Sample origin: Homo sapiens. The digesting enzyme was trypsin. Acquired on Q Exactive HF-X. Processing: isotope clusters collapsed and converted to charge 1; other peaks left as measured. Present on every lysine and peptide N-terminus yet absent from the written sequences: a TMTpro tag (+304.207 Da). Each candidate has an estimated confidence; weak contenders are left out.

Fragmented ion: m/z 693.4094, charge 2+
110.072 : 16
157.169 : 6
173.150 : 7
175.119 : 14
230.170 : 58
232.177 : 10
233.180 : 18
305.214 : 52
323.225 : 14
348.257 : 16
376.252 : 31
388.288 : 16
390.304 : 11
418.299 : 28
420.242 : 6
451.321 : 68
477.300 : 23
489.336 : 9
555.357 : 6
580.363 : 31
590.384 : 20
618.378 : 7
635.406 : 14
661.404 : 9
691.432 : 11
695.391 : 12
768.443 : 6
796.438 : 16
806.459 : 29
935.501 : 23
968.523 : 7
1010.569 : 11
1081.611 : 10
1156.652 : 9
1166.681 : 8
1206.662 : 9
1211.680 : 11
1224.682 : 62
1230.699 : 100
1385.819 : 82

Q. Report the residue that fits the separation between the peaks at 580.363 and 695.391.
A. For a gap of 115.028, the match is aspartate (D), with residue mass 115.027.

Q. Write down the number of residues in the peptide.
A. Its length is 7 residues.

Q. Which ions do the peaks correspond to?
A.
  305.214 whole tag
  348.257 a1
  376.252 b1
  451.321 y1
  477.300 b2
  580.363 y2
  590.384 b3
  691.432 b4
  695.391 y3
  796.438 y4
  806.459 b5
  935.501 b6
  1010.569 y6
  1385.819 precursor

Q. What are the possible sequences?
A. ATLTDEK
Assignment confidence: high